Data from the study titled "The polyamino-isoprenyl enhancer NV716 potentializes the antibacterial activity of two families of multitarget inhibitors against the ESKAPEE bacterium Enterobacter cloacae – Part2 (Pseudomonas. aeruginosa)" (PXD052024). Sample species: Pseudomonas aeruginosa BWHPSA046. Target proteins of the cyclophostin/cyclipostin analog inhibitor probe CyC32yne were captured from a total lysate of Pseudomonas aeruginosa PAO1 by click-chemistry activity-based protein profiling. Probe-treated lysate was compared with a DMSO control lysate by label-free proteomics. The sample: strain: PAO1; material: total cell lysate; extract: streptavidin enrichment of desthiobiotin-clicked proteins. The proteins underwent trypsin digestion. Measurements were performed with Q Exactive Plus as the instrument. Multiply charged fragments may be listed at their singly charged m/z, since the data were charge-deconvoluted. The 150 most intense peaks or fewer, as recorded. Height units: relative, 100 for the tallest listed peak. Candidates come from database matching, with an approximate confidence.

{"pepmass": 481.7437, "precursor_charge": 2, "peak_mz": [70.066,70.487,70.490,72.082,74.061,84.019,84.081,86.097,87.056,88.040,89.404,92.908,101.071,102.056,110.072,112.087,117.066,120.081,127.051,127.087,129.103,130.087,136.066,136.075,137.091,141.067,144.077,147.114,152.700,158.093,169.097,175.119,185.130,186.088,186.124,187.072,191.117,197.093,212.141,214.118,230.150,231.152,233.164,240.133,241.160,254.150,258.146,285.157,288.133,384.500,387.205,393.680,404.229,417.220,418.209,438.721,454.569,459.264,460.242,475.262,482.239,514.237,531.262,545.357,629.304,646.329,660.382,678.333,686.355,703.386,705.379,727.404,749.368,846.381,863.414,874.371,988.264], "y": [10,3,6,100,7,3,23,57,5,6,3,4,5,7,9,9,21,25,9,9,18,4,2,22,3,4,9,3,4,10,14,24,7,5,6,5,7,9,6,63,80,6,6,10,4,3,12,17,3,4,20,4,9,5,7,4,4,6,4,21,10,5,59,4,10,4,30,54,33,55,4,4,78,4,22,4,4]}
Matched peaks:
ion	m/z
y1	175.119
y3	417.220
y4	531.262
y5	678.333
y6	749.368
y7	863.414
b2	214.118
b3	285.157
y1-NH3	158.093
y4-NH3	514.237
y7-NH3	846.381
b2-NH3	197.093
a2	186.124
int NA	186.088
immonium V	72.082
immonium N	87.056
immonium Q	101.071
immonium R-NH3	112.087
immonium F	120.081
Suggested sequence: VNAFNQNR [99%]
Molecular formula: C40H63N15O13 | Precursor mass error: -0.1 ppm | Matched intensity: 44% | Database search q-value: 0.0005 | Taxon: Pseudomonas aeruginosa | Precursor neutral mass: 961.473 Da | Stretches of unproven order: Q6-N7